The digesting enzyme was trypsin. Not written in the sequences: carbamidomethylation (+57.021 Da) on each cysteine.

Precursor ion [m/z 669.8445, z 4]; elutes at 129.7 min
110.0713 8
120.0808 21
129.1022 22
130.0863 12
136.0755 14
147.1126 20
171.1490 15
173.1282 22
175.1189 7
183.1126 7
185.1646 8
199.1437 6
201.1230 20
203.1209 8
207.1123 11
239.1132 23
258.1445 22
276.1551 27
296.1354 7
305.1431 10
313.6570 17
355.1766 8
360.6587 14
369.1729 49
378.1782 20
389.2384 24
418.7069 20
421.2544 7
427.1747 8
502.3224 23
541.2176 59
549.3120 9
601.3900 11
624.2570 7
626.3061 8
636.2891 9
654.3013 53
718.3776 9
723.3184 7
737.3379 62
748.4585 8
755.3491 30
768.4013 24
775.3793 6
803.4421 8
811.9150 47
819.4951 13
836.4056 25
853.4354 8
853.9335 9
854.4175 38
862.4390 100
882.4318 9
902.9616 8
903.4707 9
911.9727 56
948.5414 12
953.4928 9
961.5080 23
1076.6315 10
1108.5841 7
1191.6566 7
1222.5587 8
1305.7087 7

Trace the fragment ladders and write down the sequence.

Precursor m/z 669.8445, charge 4+, neutral mass 2675.349 Da.

y ladder, read from the C-terminal end, beginning with water plus a proton (19.018):
y1 147.1126: +128.0948 = K
y2 276.1551: +129.0425 = E
y3 389.2384: +113.0833 = L/I
y4 502.3224: +113.0840 = L/I
y5 601.3900: +99.0676 = V
y6 748.4585: +147.0685 = F
y7 819.4951: +71.0366 = A
y8 948.5414: +129.0463 = E
y9 1076.6315: +128.0901 = K
y10 1191.6566: +115.0251 = D
y11 1305.7087: +114.0521 = N
The whole peptide (MH+) lies 1370.65 above the last y ion, matching residues not identified by this step

Beginning at a proton (1.007), read the b ions from the N-terminus:
b2 239.1132: +238.1059 = a gap that may be H + T (this step gives no order)
b3 296.1354: +57.0222 = G
b4 427.1747: +131.0393 = M
b5 541.2176: +114.0429 = N
b6 654.3013: +113.0837 = L/I
b7 755.3491: +101.0478 = T
b8 854.4175: +99.0684 = V
b9 953.4928: +99.0753 = V

Given the precursor mass, the b ion at 953.4928 and the y ion at 1305.7087 break bonds that are 418.16 apart: residues not identified by this step

From these steps alone: <gap 238.1059>GMNLTVV<gap 418.16>NDKEAFVLLEK. Leu and Ile weigh the same, so both are written L.

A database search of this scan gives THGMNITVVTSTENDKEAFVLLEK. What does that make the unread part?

The gap of 238.1059 is TH, calculated 238.107.
The gap of 418.16 is TSTE, calculated 418.170.
Total: 2675.348 Da calculated, 2675.349 Da from the precursor.

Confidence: 99%
Labelled peaks: 862.44: y15++ | 737.34: b7-H2O+ | 541.22: b5+ | 911.97: y16++ | 654.30: b6+ | 369.17: b7-H2O++ | 811.92: y14++ | 854.42: b8+ | 755.35: b7+ | 276.16: y2+ | 836.41: b8-H2O+ | 389.24: y3+ | 768.40: y13++ | 239.11: b2+ | 502.32: y4+ | 961.51: y17++ | 173.13: internal-TV-CO | 129.10: y1-H2O+ | 258.14: y2-H2O+ | 120.08: imm. F | 147.11: y1+ | 201.12: internal-TV | 378.18: b7++ | 418.71: b8-H2O++ | 171.15: internal-VV-CO | 819.50: y7+ | 948.54: y8+ | 130.09: y1-NH3+ | 601.39: y5+ | 1076.63: y9+ | 853.93: y15-NH3++ | 903.47: y16-H2O++ M+1 | 636.29: b6-H2O+ | 953.49: b9+ | 853.44: y15-H2O++ | 748.46: y6+ | 427.17: b4+ | 902.96: y16-H2O++ | 626.31: a6+ | 110.07: imm. H | 1305.71: y11+ | 1191.66: y10+ | 296.14: b3+ | 183.11: internal-TV-H2O | 199.14: internal-VV